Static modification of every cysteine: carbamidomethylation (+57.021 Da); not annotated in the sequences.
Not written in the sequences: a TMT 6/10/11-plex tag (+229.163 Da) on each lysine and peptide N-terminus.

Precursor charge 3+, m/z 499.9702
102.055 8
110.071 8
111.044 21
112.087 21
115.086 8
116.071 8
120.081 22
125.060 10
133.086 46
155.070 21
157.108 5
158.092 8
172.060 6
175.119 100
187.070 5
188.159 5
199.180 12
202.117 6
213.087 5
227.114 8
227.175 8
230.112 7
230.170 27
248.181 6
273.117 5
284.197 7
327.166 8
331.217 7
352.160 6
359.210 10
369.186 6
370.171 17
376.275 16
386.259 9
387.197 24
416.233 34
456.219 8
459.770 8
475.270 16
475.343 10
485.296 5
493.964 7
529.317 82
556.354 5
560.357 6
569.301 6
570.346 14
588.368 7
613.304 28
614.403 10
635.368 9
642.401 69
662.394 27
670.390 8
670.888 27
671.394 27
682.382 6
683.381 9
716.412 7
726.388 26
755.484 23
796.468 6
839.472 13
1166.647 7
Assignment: EGLLLLSRPDR (99%)
Modified residues: only the fixed ones
Molecular formula: C63[13C]4H117N18[15N]O19
Monoisotopic mass: 1496.8878 Da
Mass error: +0.7 ppm
Matched intensity: 62%
Cleavages seen: 7 of 10
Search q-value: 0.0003
Source protein: Inter-alpha-trypsin inhibitor heavy chain H4 (ITIH4, Q3T052)
Location: 818-828
Organism: Bos taurus
Peak annotations:
- 102.055: imm E
- 112.087: imm R-NH3
- 157.108: y_1-H2O
- 158.092: y_1-NH3
- 175.119: y_1
- 199.180: int. LL-CO
- 213.087: int. PD
- 227.175: int. LL
- 230.170: tag ion
- 273.117: y_2-NH3
- 284.197: int. GLL
- 331.217: a_1
- 359.210: b_1
- 369.186: y_3-H2O
- 370.171: y_3-NH3
- 387.197: y_3
- 416.233: b_2
- 456.219: int. SRPD
- 485.296: y_8 2+
- 493.964: precursor-H2O 3+
- 529.317: b_3
- 556.354: b_8 2+
- 570.346: y_10 2+
- 613.304: y_5-NH3
- 614.403: a_4
- 642.401: b_4
- 662.394: b_10 2+
- 726.388: y_6-NH3
- 755.484: b_5
- 839.472: y_7-NH3

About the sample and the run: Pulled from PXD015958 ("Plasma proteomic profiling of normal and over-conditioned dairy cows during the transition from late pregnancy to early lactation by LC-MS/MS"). The material is from Bos taurus. Sample conditions: strain: Holstein; material: blood plasma. Digested with trypsin. The peptides were measured on Q Exactive Plus.